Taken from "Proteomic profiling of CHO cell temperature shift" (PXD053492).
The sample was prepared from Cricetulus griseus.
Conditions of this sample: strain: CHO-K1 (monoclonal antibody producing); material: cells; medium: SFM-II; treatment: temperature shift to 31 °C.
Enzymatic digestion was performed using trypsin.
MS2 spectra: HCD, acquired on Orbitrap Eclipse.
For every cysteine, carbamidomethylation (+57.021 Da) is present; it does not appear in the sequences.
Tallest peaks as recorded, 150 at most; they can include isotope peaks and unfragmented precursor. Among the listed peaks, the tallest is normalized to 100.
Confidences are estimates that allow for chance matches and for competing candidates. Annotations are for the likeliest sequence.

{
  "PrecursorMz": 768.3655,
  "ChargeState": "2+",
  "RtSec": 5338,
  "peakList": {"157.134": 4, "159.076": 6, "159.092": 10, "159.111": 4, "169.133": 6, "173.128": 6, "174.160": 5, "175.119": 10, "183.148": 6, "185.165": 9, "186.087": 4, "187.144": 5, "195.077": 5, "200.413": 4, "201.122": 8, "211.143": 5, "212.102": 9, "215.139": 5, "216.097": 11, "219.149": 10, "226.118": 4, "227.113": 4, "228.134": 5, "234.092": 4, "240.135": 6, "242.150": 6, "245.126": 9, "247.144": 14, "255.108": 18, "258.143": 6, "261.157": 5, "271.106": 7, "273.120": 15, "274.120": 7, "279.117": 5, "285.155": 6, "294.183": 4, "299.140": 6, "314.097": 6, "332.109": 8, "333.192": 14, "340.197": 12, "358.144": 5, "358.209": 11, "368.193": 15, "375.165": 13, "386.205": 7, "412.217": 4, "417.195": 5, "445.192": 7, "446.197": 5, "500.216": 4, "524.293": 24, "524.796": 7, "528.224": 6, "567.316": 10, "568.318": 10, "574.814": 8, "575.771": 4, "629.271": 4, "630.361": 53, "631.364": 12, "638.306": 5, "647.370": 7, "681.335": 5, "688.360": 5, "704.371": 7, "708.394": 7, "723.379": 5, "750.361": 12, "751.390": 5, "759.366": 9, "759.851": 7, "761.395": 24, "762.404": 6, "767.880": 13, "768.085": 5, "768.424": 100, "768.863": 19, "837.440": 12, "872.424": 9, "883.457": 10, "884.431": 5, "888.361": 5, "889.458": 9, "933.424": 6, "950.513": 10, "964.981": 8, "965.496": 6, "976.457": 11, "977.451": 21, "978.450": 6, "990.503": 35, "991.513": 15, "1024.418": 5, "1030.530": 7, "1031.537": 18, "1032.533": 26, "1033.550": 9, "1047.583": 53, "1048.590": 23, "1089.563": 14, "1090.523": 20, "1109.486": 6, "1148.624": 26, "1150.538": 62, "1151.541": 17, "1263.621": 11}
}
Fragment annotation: W immonium 159.09 | internal GGT 216.10 | a4 245.13 | b4-H2O 255.11 | b4 273.12 | b4 13C 274.12 | y2 333.19 | a5 358.21 | b5-H2O 368.19 | b5 386.21 | b6-H2O 528.22 | y9++ 575.77 | b7-H2O 629.27 | y5 630.36 | y5 13C 631.36 | parent-H2O++ 759.37 | parent-NH3++ 759.85 | y6 761.40 | y6 13C 762.40 | y7-NH3 872.42 | b9-H2O 888.36 | y7 889.46 | y8 990.50 | y8 13C 991.51 | y9 1150.54 | y9 13C 1151.54 | y10 1263.62
Interpretation: GGGTLCTQMPSLWK 0.99
Elemental formula: C66H106N18O20S2 | Share of listed intensity explained: 33% | Bonds covered: 7 of 13